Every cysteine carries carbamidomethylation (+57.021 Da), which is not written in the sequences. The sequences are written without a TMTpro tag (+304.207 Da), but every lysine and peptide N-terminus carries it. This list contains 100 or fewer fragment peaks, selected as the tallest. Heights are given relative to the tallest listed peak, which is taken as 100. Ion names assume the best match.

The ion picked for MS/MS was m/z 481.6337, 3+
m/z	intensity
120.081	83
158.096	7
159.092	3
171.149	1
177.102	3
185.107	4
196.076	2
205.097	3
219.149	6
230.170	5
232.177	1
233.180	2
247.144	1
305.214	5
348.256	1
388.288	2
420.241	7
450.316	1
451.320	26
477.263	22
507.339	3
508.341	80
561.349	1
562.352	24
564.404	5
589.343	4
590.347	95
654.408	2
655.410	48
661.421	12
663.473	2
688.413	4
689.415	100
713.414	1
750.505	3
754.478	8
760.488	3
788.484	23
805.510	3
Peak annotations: 120.081 = imm F, 177.102 = int FG-CO, 205.097 = int FG, 219.149 = int VF-CO, 247.144 = int VF, 305.214 = cleaved tag, 420.241 = b1, 451.320 = y1, 477.263 = b2, 508.341 = y2, 562.352 = a3, 590.347 = b3, 655.410 = y3, 661.421 = a4, 689.415 = b4, 754.478 = y4, 760.488 = a5, 788.484 = b5
Ranking:
  DGLVVFGK - near certain
Precursor error: +0.2 ppm
Intensity explained: 91%
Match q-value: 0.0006
Protein match: Secernin-1 (Scrn1, Q6AY84)
Taxon: Rattus norvegicus
Measured neutral mass: 1441.879 Da
Order not fixed by the main ion series: none

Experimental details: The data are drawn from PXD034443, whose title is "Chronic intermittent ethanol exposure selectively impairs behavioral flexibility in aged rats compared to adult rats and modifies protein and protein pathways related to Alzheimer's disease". The sample was prepared from Rattus norvegicus. Recorded for this sample: material: hippocampus; time: young adult (8 weeks old at start); tmt mix: ethanol gavage and water gavage rats; fraction: 12. Cleaved with trypsin. The instrument used was Q Exactive HF.